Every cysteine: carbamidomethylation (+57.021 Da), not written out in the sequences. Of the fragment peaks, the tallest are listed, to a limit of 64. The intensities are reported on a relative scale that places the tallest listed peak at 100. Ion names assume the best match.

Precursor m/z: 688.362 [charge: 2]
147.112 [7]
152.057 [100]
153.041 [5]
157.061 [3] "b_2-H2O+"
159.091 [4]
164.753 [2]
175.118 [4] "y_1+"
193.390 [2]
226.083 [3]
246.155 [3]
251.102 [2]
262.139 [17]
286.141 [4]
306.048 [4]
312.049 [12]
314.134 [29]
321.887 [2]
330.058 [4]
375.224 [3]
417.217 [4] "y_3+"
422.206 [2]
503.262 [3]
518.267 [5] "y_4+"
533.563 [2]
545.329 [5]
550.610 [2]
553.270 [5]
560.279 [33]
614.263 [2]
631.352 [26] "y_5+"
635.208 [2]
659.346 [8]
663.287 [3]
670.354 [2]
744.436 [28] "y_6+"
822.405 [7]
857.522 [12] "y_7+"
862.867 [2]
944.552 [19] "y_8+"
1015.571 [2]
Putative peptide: SSEGASLILTNQR 99%
Mods: none
Molecular formula: C56H98N18O22
Share of listed intensity explained: 26%
Cleavages seen: 7 of 12
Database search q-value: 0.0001
Neutral mass: 1374.709 Da

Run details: Sample source (organism): Caenorhabditis elegans. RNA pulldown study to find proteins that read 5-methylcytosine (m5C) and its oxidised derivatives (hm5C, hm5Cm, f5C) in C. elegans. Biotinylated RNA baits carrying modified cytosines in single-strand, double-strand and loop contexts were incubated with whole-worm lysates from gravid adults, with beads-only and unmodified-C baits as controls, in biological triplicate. The sample: material: whole worm lysate, RNA bait pulldown; time: gravid adult; medium: NGM plates with E. coli HB101. The protease here was trypsin. Acquisition instrument: Q Exactive. Fragments with a clear isotope pattern were recalculated as singly charged ions.